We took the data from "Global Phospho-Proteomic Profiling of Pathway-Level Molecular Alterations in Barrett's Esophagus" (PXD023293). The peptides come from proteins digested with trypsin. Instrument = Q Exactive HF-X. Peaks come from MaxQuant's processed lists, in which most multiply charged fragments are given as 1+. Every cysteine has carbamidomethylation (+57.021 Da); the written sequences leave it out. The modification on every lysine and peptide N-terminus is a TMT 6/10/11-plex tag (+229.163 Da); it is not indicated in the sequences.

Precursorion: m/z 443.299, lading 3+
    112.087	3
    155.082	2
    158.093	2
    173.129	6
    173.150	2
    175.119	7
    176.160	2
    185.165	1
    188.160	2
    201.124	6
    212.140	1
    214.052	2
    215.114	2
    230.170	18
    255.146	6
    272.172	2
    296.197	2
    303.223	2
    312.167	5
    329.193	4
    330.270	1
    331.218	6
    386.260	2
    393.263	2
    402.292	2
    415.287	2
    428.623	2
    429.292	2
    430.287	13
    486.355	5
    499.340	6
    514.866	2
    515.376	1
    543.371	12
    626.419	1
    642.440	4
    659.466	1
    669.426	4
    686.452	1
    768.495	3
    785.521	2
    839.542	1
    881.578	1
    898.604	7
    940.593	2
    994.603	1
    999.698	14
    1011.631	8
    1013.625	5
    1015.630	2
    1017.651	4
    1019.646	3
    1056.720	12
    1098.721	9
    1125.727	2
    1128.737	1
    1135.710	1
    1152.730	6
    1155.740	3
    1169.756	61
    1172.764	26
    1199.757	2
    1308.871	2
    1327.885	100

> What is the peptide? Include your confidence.
TVIVKGPR
How sure: 99%

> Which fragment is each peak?
Imm-R-NH3 at 112.087 | y1-NH3 at 158.093 | y1 at 175.119 | intact tag at 230.170 | y2-NH3 at 255.146 | y2 at 272.172 | a1 at 303.223 | y3-NH3 at 312.167 | y3 at 329.193 | b1 at 331.218 | y5 2+ at 393.263 | a2 at 402.292 | b2 at 430.287 | y7 2+ at 499.340 | a3 at 515.376 | b3 at 543.371 | b4 at 642.440 | y4-NH3 at 669.426 | y4 at 686.452 | y5-NH3 at 768.495 | y5 at 785.521 | y6-NH3 at 881.578 | y6 at 898.604 | b5 at 999.698 | b6 at 1056.720 | p at 1327.885

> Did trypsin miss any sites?
Number missed: 1, directly after K5.

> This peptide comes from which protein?
Large ribosomal subunit protein uL6 (RPL9, P32969), residues 24 to 31.

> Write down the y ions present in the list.
y1, y2, y3, y4, y5, y6 and y7.

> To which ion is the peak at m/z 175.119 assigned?
Ion: y1. m/z: 175.119. Corresponds to the last residue (R), charge 1+.